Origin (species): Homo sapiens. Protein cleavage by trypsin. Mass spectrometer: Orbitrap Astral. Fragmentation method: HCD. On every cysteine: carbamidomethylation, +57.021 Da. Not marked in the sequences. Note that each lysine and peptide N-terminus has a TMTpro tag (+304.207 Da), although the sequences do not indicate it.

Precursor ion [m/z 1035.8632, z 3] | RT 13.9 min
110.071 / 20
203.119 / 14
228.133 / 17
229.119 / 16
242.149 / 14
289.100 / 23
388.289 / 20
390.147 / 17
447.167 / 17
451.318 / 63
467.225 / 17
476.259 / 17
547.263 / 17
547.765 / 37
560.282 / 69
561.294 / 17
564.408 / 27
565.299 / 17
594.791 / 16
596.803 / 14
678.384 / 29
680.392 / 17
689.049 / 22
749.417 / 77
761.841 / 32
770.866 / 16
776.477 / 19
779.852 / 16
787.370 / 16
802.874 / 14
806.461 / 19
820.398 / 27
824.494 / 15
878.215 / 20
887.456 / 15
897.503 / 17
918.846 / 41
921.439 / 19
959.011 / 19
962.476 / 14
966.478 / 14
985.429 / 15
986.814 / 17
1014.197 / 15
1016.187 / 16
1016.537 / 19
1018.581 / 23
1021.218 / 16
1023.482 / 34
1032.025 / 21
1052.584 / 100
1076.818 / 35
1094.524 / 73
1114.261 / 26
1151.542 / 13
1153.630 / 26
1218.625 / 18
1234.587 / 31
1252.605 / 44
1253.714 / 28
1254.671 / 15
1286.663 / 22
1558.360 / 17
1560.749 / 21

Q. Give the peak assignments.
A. 242.149 is int LAG | 390.147 is int TCQ | 447.167 is int GTCQ | 451.318 is y1 | 564.408 is y2 | 565.299 is b2 | 678.384 is b3 | 749.417 is b4 | 806.461 is y4-H2O | 824.494 is y4 | 966.478 is b6 | 1023.482 is b7 | 1052.584 is y6 | 1094.524 is b8 | 1151.542 is b9 | 1153.630 is y7 | 1234.587 is b10-H2O | 1252.605 is b10 | 1254.671 is y8

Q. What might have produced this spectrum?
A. EMLAGCGAGTCQVIVTTPMEMLK
Estimated confidence: very strong, 99%
Next best: none

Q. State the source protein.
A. Mitochondrial glutamate carrier 1 (SLC25A22, Q9H936), residues 106 to 128.

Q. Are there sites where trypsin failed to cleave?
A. Missed sites: 0.